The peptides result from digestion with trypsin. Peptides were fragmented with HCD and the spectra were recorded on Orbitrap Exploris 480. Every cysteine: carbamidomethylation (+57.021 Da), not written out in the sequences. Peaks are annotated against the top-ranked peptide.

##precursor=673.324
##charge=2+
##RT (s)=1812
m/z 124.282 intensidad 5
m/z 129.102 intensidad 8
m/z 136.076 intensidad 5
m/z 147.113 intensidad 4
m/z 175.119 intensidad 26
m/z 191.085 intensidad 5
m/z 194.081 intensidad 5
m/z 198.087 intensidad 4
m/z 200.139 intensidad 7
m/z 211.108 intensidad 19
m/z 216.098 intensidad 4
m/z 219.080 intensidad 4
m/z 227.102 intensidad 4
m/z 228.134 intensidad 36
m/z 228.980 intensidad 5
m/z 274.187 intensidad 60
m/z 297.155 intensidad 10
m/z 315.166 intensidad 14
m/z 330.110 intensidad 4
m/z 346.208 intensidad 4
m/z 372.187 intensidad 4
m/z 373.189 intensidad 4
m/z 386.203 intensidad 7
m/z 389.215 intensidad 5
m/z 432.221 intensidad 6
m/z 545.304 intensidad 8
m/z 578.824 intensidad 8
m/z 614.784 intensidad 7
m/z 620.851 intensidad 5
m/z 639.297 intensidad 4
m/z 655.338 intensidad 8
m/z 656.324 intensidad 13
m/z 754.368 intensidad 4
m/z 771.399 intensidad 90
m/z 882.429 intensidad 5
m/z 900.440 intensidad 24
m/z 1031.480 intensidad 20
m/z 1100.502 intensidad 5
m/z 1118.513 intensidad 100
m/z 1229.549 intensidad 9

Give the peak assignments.
175.119 y1; 432.221 y3; 545.304 y4; 771.399 y6; 386.203 y6^2+; 900.440 y7; 1031.480 y8; 1118.513 y9; 228.134 b2; 315.166 b3; 754.368 y6-NH3; 882.429 y7-H2O; 1100.502 y9-H2O; 1229.549 y10-NH3; 614.784 y10-H2O^2+; 211.108 b2-NH3; 297.155 b3-H2O; 200.139 a2; 191.085 internal SM-CO; 198.087 internal QS-H2O; 216.098 internal QS; 219.080 internal SM; 227.102 internal EP

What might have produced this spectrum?
VQSMEPEIQER, 99%

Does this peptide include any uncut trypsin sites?
No.